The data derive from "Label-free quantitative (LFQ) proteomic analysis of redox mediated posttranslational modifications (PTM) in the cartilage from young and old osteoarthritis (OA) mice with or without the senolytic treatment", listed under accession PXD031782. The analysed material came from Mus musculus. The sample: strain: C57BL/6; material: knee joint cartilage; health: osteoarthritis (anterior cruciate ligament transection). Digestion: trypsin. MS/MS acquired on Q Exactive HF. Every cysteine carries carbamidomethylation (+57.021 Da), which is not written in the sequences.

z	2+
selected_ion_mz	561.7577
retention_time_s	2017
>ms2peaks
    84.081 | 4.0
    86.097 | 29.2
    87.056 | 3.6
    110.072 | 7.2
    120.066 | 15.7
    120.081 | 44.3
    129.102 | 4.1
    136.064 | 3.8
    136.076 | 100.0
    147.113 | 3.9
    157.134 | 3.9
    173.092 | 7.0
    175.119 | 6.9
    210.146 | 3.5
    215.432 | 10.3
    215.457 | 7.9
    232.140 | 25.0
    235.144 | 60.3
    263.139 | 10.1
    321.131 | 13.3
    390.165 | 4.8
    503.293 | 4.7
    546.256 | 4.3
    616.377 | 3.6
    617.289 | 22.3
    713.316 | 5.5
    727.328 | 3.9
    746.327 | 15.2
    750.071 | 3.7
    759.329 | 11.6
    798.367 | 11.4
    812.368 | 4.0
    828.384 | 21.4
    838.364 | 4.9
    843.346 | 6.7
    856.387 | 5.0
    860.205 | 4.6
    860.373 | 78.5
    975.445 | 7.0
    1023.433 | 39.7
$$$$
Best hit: none found
Measured neutral mass: 1121.501 Da